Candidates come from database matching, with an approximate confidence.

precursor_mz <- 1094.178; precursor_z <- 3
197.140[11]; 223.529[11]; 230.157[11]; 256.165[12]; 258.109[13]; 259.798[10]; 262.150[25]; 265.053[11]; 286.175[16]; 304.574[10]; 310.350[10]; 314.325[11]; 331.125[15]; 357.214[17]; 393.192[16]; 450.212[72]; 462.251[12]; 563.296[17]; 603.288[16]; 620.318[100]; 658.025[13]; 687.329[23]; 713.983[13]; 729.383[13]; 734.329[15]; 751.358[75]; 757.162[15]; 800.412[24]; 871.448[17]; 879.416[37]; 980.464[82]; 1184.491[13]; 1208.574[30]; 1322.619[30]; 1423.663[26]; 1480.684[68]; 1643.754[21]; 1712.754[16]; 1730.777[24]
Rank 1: AAITSDQIAQAADFFSYGTNDLTQMGLGMSR (prob. 0.99)
Elemental formula: C140H218N38O49S2 | Monoisotopic mass: 3279.5176 Da | Protein: Pyruvate, phosphate dikinase (ppd, Q8KBV0) | Protein positions: 792-822 | Taxon: Chlorobaculum tepidum
Matched peaks:
197.140[11] none; 223.529[11] none; 230.157[11] none; 256.165[12] b3; 258.109[13] internal-AAD; 259.798[10] none; 262.150[25] y2; 265.053[11] none; 286.175[16] internal-AIT; 304.574[10] none; 310.350[10] none; 314.325[11] none; 331.125[15] internal-SDQ; 357.214[17] b4; 393.192[16] y3; 450.212[72] y4; 462.251[12] none; 563.296[17] y5; 603.288[16] y6-NH3; 620.318[100] y6; 658.025[13] none; 687.329[23] b7; 713.983[13] none; 729.383[13] none; 734.329[15] y7-NH3; 751.358[75] y7; 757.162[15] none; 800.412[24] b8; 871.448[17] b9; 879.416[37] y8; 980.464[82] y9; 1184.491[13] none; 1208.574[30] y11; 1322.619[30] y12; 1423.663[26] y13; 1480.684[68] y14; 1643.754[21] y15; 1712.754[16] none; 1730.777[24] y16

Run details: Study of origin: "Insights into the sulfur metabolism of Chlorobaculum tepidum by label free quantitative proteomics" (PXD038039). Organism: Chlorobaculum tepidum TLS. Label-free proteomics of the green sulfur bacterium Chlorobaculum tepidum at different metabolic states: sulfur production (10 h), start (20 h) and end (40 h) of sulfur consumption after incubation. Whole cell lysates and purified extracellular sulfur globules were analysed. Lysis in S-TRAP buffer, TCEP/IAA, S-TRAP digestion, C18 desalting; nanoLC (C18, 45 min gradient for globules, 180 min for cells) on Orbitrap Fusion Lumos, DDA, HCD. Conditions of this sample: material: whole cell lysate; time: 20 hours post incubation. The protease here was trypsin. Fragment ions were generated by HCD.